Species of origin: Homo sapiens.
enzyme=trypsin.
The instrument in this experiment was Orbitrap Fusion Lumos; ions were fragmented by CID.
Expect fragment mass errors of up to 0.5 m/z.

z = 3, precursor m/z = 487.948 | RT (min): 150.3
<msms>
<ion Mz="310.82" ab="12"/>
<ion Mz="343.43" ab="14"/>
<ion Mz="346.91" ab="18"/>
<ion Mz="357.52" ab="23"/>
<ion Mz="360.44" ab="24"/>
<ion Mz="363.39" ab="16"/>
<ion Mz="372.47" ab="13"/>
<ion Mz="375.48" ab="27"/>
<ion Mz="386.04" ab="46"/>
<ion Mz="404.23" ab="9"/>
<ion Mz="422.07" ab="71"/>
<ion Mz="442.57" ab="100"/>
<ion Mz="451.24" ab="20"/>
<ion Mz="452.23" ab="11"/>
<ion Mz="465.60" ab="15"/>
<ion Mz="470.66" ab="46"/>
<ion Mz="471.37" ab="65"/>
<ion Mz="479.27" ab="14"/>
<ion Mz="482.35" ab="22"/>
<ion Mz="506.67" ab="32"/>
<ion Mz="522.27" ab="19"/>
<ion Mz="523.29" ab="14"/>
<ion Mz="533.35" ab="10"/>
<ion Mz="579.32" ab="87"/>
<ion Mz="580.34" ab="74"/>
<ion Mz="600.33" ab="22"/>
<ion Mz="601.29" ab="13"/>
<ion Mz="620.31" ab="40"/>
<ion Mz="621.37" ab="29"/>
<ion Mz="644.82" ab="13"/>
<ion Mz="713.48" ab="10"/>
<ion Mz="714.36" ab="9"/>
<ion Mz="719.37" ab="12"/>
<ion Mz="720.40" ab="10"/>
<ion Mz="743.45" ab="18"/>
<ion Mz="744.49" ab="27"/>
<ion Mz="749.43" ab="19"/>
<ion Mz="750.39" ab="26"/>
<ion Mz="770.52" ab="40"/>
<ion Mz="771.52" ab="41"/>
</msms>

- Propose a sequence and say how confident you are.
  (tmt)-LQEIGLGAFER
Assignment confidence: 0.99
Other contenders: none in contention

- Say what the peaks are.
  343.43 (b1); 346.91 (y6^2+); 375.48 (y7^2+); 386.04 (b5^2+); 442.57 (b6^2+); 451.24 (y3); 470.66 (b7^2+); 471.37 (b2); 506.67 (b8^2+); 522.27 (y4); 579.32 (y5); 600.33 (b3); 713.48 (b4); 749.43 (y7); 770.52 (b5)

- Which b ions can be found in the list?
  b1, b2, b3, b4, b5, b6, b7 and b8.

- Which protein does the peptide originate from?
  Echinoderm microtubule-associated protein-like 3 (EML3, Q32P44), residues 350 to 360.

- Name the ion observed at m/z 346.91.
  It is y6^2+ at m/z 346.91: the last 6 residues (LGAFER), charge 2+.

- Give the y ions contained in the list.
  y3, y4, y5, y6 and y7.